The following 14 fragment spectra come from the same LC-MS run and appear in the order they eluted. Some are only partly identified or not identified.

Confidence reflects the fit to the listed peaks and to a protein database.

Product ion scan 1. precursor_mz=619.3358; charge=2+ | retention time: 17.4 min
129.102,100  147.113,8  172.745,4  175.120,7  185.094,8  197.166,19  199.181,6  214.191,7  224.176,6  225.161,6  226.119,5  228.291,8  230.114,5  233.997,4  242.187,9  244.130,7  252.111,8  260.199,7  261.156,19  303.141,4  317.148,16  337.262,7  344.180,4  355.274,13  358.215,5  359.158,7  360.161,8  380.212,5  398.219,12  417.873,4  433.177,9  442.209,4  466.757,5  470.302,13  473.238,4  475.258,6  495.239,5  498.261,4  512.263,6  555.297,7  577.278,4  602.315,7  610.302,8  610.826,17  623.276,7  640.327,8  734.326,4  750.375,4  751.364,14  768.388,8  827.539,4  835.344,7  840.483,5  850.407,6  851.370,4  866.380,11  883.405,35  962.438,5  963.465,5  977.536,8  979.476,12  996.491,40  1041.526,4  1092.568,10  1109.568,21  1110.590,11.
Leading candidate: KLIDQQNHNK
P(correct): 99%
Assigned peaks: [(129.102, "y1-H2O"), (147.113, "y1"), (214.191, "a2"), (224.176, "b2-H2O"), (225.161, "b2-NH3"), (242.187, "b2"), (244.130, "y2-NH3"), (252.111, "int(NH)"), (261.156, "y2"), (337.262, "b3-H2O"), (355.274, "b3"), (398.219, "y3"), (442.209, "y7^2"), (470.302, "b4"), (495.239, "y4-NH3"), (512.263, "y4"), (555.297, "y9^2"), (610.826, "prec-NH3^2"), (640.327, "y5"), (751.364, "y6-NH3"), (768.388, "y6"), (866.380, "y7-NH3"), (883.405, "y7"), (977.536, "b8"), (979.476, "y8-NH3"), (996.491, "y8"), (1092.568, "y9-NH3"), (1109.568, "y9")]

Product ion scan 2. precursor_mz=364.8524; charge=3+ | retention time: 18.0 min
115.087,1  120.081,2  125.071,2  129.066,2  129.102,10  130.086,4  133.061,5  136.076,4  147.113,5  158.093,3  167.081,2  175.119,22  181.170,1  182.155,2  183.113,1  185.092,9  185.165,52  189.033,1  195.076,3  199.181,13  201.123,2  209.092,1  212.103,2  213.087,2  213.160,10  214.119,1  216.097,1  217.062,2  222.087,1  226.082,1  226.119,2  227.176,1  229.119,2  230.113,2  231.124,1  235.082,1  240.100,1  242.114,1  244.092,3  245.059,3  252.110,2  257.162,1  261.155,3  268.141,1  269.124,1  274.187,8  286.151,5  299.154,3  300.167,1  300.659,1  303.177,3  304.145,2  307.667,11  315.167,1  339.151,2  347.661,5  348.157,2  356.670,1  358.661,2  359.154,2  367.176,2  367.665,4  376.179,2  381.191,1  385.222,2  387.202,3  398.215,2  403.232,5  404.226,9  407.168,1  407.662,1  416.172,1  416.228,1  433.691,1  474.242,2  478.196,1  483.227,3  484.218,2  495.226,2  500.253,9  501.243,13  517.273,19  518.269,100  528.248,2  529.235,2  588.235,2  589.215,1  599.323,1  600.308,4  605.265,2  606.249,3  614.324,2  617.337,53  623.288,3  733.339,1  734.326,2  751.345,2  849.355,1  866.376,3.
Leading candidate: LIDQQN[-17.0265]HNK
P(correct): 30%
Assigned peaks: [(129.102, "y1-H2O"), (130.086, "y1-NH3"), (147.113, "y1"), (199.181, "a2"), (227.176, "b2"), (261.155, "y2"), (367.665, "y6-NH3^2"), (376.179, "y6^2"), (381.191, "y3-NH3"), (398.215, "y3"), (433.691, "y7^2"), (495.226, "y4"), (623.288, "y5"), (734.326, "y6-NH3"), (751.345, "y6"), (849.355, "y7-NH3"), (866.376, "y7")]

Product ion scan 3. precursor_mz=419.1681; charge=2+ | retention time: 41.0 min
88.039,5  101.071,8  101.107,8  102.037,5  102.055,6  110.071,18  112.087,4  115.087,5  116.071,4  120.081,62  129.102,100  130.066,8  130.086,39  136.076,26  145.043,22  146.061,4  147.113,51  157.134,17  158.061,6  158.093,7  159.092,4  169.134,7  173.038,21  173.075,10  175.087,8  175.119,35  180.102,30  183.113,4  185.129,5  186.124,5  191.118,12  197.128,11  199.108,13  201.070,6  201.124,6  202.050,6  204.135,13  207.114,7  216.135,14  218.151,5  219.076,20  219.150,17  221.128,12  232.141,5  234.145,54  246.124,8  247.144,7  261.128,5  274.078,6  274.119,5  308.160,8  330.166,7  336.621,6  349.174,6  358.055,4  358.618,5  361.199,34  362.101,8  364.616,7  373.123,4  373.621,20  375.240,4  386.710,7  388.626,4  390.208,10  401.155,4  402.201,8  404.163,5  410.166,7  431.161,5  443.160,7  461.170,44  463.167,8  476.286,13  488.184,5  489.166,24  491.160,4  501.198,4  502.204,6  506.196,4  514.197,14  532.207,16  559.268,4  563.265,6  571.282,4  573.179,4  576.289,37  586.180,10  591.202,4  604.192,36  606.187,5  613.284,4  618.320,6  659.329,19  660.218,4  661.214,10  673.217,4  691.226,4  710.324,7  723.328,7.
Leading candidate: [+42.0106]-DM[+15.9949]PSDSK
P(correct): 80%
Close rivals: [+42.0106]-DMP[+15.9949]SDSK (prob. 5%)
Assigned peaks for the first candidate: [(88.039, "Imm-D"), (101.107, "Imm-K"), (129.102, "y1-H2O"), (130.086, "y1-NH3"), (147.113, "y1"), (216.135, "y2-H2O"), (234.145, "y2"), (349.174, "y3"), (410.166, "prec-H2O^2"), (461.170, "a4"), (489.166, "b4"), (586.180, "b5-H2O"), (604.192, "b5"), (673.217, "b6-H2O"), (691.226, "b6")]

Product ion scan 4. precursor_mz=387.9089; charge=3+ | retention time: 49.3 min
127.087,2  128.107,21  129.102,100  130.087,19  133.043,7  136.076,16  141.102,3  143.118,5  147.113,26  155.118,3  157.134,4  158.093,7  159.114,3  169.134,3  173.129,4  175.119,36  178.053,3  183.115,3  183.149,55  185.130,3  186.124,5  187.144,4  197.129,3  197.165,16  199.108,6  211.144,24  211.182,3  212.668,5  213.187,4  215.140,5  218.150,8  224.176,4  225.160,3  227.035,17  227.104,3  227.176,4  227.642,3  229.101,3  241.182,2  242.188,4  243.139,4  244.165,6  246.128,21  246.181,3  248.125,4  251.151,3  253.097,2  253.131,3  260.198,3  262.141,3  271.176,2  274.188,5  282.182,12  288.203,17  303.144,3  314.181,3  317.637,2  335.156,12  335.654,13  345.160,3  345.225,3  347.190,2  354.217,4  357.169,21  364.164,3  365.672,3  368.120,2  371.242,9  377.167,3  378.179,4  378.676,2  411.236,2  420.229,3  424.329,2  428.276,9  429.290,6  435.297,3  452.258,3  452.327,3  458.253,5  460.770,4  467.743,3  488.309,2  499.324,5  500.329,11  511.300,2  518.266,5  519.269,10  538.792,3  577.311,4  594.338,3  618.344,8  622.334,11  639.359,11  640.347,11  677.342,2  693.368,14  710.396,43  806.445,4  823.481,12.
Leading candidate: KIPIAQT[-18.0106]GPVR
P(correct): 85%
Assigned peaks: [(158.093, "y1-NH3"), (175.119, "y1"), (186.124, "y3^2"), (218.150, "b4-NH3^2"), (224.176, "b2-H2O"), (225.160, "b2-NH3"), (242.188, "b2"), (274.188, "y2"), (282.182, "int(PIA)"), (347.190, "y7-NH3^2"), (354.217, "y3-NH3"), (371.242, "y3"), (411.236, "y4-NH3"), (424.329, "a4"), (435.297, "b4-NH3"), (452.258, "y9-NH3^2"), (452.327, "b4"), (460.770, "y9^2"), (511.300, "y5"), (622.334, "y6-NH3"), (639.359, "y6"), (693.368, "y7-NH3"), (710.396, "y7"), (823.481, "y8")]

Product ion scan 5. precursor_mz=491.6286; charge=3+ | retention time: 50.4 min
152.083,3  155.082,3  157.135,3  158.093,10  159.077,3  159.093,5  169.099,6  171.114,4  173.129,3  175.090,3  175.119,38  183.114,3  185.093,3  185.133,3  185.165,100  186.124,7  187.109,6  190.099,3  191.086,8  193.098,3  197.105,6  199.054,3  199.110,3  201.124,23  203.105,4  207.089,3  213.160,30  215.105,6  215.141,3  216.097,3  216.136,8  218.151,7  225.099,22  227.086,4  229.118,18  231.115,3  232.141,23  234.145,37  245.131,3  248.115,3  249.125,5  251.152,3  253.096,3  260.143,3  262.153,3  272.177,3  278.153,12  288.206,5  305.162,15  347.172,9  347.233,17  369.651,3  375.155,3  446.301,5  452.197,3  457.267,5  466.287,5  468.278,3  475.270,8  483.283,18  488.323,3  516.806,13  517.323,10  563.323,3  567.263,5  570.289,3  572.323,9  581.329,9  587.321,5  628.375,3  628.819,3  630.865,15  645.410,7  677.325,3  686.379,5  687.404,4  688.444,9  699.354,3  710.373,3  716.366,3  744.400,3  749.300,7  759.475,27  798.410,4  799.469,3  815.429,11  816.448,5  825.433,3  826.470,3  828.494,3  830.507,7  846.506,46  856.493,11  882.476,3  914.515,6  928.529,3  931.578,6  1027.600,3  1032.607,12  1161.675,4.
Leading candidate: VIVETTK[+57.0215]QAVLSK
P(correct): 90%
Assigned peaks: [(185.165, "a2"), (213.160, "b2"), (215.141, "y4-NH3^2"), (216.136, "y2-H2O"), (234.145, "y2"), (347.233, "y3"), (446.301, "y4"), (466.287, "y8^2"), (516.806, "y9^2"), (572.323, "y10-H2O^2"), (581.329, "y10^2"), (628.375, "y6-NH3"), (630.865, "y11^2"), (687.404, "y12^2"), (828.494, "b7"), (830.507, "y7"), (1032.607, "y9")]

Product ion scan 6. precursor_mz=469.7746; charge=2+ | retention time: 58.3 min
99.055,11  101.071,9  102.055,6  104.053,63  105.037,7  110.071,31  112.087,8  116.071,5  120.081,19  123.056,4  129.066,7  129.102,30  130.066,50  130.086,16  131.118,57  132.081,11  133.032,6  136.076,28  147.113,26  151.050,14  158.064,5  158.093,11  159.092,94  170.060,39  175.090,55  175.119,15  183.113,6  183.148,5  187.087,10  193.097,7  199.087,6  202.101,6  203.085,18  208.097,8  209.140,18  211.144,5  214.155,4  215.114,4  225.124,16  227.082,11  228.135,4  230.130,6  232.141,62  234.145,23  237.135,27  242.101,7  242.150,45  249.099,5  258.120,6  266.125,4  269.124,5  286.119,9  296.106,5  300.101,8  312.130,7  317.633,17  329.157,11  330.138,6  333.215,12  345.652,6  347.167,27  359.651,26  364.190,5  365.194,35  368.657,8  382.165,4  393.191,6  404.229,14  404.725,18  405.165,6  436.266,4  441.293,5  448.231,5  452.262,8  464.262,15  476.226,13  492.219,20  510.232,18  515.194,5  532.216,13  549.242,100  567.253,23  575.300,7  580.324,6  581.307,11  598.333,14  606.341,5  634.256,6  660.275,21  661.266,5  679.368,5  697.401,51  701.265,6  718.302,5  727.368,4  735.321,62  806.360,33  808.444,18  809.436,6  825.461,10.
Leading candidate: LQVQHVSK
P(correct): 99%
Assigned peaks: [(101.071, "Imm-Q"), (110.071, "Imm-H"), (129.102, "y1-H2O"), (130.086, "y1-NH3"), (147.113, "y1"), (214.155, "a2"), (225.124, "b2-NH3"), (234.145, "y2"), (242.150, "b2"), (333.215, "y3"), (404.229, "y7-H2O^2"), (404.725, "y7-NH3^2"), (452.262, "y4-H2O"), (580.324, "y5-H2O"), (581.307, "y5-NH3"), (598.333, "y5"), (606.341, "b5"), (697.401, "y6"), (825.461, "y7")]

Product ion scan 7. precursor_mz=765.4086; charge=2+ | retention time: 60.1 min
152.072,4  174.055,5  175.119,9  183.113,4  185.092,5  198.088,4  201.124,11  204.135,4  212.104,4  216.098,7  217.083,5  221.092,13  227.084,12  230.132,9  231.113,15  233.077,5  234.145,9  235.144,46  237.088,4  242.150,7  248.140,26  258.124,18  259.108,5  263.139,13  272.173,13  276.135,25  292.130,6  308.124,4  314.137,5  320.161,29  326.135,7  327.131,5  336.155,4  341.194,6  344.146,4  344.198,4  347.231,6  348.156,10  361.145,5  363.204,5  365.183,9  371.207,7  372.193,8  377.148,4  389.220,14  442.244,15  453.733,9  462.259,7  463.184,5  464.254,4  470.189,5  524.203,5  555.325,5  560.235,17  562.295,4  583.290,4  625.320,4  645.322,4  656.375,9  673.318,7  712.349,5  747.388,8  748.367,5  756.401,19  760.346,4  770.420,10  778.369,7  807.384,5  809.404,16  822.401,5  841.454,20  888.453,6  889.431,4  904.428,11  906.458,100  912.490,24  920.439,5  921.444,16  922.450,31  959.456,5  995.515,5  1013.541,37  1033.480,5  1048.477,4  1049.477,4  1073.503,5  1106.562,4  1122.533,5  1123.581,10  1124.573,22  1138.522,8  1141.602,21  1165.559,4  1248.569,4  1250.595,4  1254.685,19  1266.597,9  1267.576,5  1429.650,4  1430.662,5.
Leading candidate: QFIQTAANTITHK[+57.0215]
P(correct): 50%
Close rivals: QFIQTAANTITH[+57.0215]K (prob. 25%)
Assigned peaks for the first candidate: [(204.135, "y1"), (248.140, "a2"), (258.124, "b2-H2O"), (259.108, "b2-NH3"), (276.135, "b2"), (341.194, "y2"), (371.207, "b3-H2O"), (372.193, "b3-NH3"), (389.220, "b3"), (442.244, "y3"), (555.325, "y4"), (562.295, "y10-H2O^2"), (656.375, "y5"), (756.401, "prec-H2O^2"), (770.420, "y6"), (841.454, "y7"), (912.490, "y8"), (1013.541, "y9"), (1123.581, "y10-H2O"), (1124.573, "y10-NH3"), (1141.602, "y10"), (1254.685, "y11")]

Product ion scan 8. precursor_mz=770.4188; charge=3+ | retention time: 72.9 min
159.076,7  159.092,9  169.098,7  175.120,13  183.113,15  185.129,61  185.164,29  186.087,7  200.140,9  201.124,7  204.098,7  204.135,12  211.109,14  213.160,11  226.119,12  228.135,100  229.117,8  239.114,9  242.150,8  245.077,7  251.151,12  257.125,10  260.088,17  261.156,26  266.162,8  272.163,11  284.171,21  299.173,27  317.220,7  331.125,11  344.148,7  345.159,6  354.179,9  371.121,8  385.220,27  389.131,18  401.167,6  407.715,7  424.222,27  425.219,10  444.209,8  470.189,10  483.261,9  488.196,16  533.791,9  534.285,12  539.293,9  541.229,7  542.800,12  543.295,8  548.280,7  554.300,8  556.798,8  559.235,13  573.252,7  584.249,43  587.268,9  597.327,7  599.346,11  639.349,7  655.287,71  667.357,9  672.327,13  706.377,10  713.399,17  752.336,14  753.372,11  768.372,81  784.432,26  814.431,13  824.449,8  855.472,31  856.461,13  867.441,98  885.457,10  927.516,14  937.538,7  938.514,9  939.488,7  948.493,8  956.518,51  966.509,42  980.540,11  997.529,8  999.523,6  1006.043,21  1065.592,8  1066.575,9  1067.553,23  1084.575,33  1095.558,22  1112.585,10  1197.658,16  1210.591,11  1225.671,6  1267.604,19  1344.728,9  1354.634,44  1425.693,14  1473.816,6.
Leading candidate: LNAPQQK[+57.0215]QFIQTAANTITHK
P(correct): 70%
Assigned peaks: [(200.140, "a2"), (211.109, "b2-NH3"), (228.135, "b2"), (257.125, "int(AAN)"), (266.162, "y2-H2O"), (284.171, "y2"), (299.173, "b3"), (354.179, "int(PQQ)"), (385.220, "y3"), (425.219, "int(APQQ)"), (483.261, "b8^2"), (533.791, "y10-H2O^2"), (539.293, "int(PQQK[+57.0215])"), (548.280, "b9-NH3^2"), (556.798, "b9^2"), (599.346, "y5"), (667.357, "int(PQQK[+57.0215]Q)"), (713.399, "y6"), (784.432, "y7"), (855.472, "y8"), (938.514, "y9-H2O"), (939.488, "y9-NH3"), (948.493, "b8-NH3"), (956.518, "y9"), (997.529, "y17-NH3^2"), (1006.043, "y17^2"), (1066.575, "y10-H2O"), (1067.553, "y10-NH3"), (1084.575, "y10"), (1095.558, "b9-NH3"), (1112.585, "b9"), (1197.658, "y11"), (1225.671, "b10"), (1344.728, "y12")]

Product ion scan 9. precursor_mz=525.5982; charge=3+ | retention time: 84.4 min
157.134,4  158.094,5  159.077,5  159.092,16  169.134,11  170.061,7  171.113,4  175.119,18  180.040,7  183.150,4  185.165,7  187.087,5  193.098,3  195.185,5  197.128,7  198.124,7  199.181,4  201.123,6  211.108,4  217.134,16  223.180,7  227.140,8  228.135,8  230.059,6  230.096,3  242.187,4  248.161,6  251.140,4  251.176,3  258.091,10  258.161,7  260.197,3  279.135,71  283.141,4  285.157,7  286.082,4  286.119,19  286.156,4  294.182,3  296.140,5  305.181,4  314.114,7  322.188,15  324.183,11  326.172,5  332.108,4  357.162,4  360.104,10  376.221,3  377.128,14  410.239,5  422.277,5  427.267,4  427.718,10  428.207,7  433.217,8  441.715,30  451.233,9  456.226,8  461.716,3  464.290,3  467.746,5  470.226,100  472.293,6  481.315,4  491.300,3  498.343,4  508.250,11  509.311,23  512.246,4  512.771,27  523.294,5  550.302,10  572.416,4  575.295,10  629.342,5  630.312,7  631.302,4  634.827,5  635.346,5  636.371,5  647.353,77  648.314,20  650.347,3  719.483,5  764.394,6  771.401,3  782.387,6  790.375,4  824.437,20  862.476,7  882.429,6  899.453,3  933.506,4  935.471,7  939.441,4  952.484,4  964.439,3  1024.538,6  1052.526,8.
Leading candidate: RYSGPSPHGLPFPY
P(correct): 55%
Assigned peaks: [(279.135, "y2"), (441.715, "b8^2"), (461.716, "b9-NH3^2"), (470.226, "b9^2"), (575.295, "b11^2"), (648.314, "b6"), (882.429, "b8"), (939.441, "b9"), (1024.538, "a10"), (1052.526, "b10")]

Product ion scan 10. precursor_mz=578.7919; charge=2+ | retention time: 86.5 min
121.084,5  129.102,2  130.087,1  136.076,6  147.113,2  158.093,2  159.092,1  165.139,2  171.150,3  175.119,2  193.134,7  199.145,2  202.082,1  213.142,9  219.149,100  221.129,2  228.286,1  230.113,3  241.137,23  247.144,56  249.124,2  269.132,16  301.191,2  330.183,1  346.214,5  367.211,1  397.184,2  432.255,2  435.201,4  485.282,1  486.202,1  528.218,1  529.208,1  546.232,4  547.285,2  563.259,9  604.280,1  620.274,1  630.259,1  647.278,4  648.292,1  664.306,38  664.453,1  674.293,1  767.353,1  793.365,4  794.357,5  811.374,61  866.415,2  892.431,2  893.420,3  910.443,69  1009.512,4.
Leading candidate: FVVFTQD[-18.0106]YR
P(correct): 85%
Assigned peaks: [(136.076, "Imm-Y"), (158.093, "y1-NH3"), (171.150, "int(VV-CO)"), (175.119, "y1"), (199.145, "int(VV)"), (219.149, "a2"), (221.129, "int(FT-CO)"), (230.113, "int(TQ)"), (247.144, "b2"), (249.124, "int(FT)"), (346.214, "b3"), (397.184, "y6-H2O^2"), (435.201, "y3"), (546.232, "y4-NH3"), (563.259, "y4"), (647.278, "y5-NH3"), (664.306, "y5"), (793.365, "y6-H2O"), (811.374, "y6"), (892.431, "y7-H2O"), (893.420, "y7-NH3"), (910.443, "y7"), (1009.512, "y8")]

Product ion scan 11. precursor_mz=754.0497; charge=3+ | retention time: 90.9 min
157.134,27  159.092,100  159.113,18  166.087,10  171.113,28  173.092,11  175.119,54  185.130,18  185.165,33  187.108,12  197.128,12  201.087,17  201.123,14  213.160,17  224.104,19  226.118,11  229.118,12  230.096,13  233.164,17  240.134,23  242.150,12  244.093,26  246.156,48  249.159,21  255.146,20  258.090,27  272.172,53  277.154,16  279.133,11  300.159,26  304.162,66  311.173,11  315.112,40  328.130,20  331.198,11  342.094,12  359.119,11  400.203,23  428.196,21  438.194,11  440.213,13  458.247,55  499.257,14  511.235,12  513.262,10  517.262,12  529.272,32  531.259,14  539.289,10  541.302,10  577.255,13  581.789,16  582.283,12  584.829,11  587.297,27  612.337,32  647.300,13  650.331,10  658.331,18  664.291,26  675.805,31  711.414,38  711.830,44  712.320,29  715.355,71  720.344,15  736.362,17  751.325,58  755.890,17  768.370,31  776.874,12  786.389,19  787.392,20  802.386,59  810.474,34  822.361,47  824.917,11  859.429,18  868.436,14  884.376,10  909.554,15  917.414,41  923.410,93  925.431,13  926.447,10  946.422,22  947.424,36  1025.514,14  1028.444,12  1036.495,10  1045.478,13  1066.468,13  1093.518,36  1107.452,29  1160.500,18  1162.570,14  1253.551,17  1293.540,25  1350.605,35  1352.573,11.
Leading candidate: VAEIQAVVVPC[+57.0215]GITASSSADER isolated at M+1
P(correct): 99%
Assigned peaks: [(171.113, "b2"), (175.119, "y1"), (300.159, "b3"), (304.162, "y2"), (315.112, "int(PC[+57.0215]G)"), (428.196, "int(PC[+57.0215]GI)"), (541.302, "b5"), (577.255, "y5"), (612.337, "b6"), (664.291, "y6"), (675.805, "y13^2"), (711.414, "b7"), (751.325, "y7"), (810.474, "b8"), (822.361, "y8"), (909.554, "b9"), (923.410, "y9"), (1036.495, "y10"), (1093.518, "y11"), (1253.551, "y12"), (1350.605, "y13")]

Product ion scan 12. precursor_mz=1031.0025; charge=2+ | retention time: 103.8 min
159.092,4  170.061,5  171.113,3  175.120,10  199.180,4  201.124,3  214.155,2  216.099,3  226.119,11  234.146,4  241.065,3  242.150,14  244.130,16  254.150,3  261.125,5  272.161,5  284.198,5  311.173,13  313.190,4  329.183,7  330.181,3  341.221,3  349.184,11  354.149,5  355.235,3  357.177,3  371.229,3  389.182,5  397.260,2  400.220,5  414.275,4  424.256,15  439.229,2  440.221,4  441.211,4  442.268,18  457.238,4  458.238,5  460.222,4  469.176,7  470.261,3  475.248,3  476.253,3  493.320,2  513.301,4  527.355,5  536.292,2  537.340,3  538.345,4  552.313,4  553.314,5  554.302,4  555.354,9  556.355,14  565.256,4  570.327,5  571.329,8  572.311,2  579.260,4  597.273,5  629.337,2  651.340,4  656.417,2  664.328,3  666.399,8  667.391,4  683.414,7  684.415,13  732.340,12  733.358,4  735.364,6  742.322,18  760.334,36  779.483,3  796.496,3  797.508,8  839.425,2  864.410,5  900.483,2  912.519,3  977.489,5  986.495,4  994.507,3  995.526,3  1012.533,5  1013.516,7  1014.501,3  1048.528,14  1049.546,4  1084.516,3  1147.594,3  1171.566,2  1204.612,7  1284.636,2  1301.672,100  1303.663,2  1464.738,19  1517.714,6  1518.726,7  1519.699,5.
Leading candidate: C[+39.9949]PIDKYPGVALEAVTDSSR
P(correct): 75%
Assigned peaks: [(171.113, "int(VA)"), (175.120, "y1"), (201.124, "int(VT)"), (241.065, "b2"), (244.130, "int(DK)"), (254.150, "int(PGV)"), (261.125, "int(YP)"), (272.161, "int(AVT)"), (284.198, "int(VAL)"), (341.221, "int(GVAL)"), (349.184, "y3"), (354.149, "b3"), (469.176, "b4"), (565.256, "y5"), (579.260, "b5-H2O"), (597.273, "b5"), (651.340, "y13^2"), (664.328, "y6"), (732.340, "a6"), (735.364, "y7"), (742.322, "b6-H2O"), (760.334, "b6"), (864.410, "y8"), (977.489, "y9"), (1048.528, "y10"), (1084.516, "b10"), (1147.594, "y11"), (1204.612, "y12"), (1284.636, "y13-NH3"), (1301.672, "y13"), (1464.738, "y14")]

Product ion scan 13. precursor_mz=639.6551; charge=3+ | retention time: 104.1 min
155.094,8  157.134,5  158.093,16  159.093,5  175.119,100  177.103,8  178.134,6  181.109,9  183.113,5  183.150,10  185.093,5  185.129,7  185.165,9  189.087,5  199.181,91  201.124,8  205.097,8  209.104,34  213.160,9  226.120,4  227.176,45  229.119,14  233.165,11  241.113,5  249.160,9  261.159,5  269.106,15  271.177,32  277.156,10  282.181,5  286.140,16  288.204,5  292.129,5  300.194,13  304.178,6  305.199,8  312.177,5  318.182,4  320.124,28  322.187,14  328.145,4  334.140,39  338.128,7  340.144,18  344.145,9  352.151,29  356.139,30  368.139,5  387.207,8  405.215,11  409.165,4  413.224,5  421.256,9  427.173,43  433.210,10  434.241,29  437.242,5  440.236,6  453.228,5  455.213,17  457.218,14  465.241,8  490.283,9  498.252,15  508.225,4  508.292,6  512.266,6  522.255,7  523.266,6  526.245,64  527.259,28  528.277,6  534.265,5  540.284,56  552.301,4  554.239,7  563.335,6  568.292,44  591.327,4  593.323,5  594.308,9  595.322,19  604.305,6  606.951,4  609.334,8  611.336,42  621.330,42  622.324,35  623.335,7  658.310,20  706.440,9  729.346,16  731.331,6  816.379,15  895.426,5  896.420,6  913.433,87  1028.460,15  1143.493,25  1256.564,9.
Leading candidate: LLLDGFLDDPSAMSQHR isolated at M+2
P(correct): 99%
Assigned peaks: [(158.093, "y1-NH3"), (175.119, "y1"), (199.181, "a2"), (227.176, "b2"), (286.140, "int(LDG)"), (312.177, "y2"), (318.182, "int(GFL)"), (320.124, "int(DGF)"), (344.145, "int(LDD)"), (433.210, "int(LDGF)"), (440.236, "y3"), (457.218, "y8^2"), (658.310, "y5"), (729.346, "y6"), (816.379, "y7"), (895.426, "y8-H2O"), (913.433, "y8"), (1028.460, "y9"), (1143.493, "y10"), (1256.564, "y11")]

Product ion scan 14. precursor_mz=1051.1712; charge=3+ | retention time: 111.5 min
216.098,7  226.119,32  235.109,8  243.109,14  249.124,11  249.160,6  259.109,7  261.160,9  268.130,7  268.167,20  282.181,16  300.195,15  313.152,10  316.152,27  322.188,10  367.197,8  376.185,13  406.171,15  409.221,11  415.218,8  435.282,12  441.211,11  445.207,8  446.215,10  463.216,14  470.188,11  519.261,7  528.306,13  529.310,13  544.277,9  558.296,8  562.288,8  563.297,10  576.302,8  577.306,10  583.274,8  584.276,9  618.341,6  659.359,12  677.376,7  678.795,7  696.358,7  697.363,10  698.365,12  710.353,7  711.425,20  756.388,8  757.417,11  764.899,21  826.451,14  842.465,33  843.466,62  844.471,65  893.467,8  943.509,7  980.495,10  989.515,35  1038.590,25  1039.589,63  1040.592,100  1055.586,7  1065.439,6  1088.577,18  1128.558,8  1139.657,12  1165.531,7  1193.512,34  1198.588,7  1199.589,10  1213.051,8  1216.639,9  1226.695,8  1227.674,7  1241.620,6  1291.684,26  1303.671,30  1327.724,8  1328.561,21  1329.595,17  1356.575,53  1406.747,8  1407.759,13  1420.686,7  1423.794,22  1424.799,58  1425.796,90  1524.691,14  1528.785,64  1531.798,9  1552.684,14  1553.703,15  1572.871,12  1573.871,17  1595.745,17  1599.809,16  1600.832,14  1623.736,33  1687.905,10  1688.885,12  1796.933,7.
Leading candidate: no reliable match

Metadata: The material is from Bombyx mori. Sample details: material: whole animal; time: egg, freshly laid (white); stage: egg. Protease for the digest: trypsin. Instrument: Orbitrap Exploris 480; fragmentation: HCD.